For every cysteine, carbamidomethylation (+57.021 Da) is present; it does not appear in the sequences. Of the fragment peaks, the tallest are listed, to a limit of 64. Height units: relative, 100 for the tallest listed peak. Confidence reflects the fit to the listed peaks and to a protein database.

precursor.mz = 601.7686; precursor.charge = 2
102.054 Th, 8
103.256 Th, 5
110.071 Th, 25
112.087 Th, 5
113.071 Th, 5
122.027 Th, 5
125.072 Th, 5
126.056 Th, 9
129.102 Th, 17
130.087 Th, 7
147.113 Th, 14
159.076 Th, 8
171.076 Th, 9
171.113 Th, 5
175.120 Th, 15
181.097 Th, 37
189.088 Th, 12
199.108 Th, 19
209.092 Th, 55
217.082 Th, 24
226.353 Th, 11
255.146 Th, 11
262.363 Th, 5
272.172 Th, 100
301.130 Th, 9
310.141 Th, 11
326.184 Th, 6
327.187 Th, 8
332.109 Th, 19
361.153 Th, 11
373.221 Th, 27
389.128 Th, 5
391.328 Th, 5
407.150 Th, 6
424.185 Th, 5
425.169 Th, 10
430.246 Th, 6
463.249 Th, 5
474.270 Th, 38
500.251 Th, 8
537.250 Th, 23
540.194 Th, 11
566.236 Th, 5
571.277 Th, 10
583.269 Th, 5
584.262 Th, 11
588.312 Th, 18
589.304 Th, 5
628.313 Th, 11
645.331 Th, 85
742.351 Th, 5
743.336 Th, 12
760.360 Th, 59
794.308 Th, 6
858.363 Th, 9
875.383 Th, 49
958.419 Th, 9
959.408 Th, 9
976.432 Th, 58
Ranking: {"EPTDDGNTTPR": 0.99}
Modified residues: none; Formula: C47H75N15O22; Calculated mass: 1201.5211 Da; Precursor mass error: +1.3 ppm; Share of listed intensity explained: 72%; Bond coverage: 10 of 10; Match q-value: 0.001; Precursor neutral mass: 1201.523 Da; Residues whose order the peaks leave open: none
Explained peaks: y2 272.172, y6 645.331, y7 760.360, y9 976.432, b2-18 209.092, y8 875.383, y4 474.270, y3 373.221, TD internal 217.082, y10^2 537.250, a2 199.108, TDD internal 332.109, y5 588.312, y1 175.120, y7-17 743.336, TD-28 internal 189.088, y2-17 255.146, y6-17 628.313, b3-18 310.141, b5-18 540.194, y5-17 571.277, b4-18 425.169, y8-17 858.363, y9-17 959.408, y9-18 958.419, a1 102.054, y7-18 742.351, Imm-R-17 112.087

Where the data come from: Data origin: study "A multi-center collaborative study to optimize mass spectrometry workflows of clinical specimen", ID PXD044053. Sample source (organism): Homo sapiens. The digest was prepared with trypsin. The fragments were produced by HCD.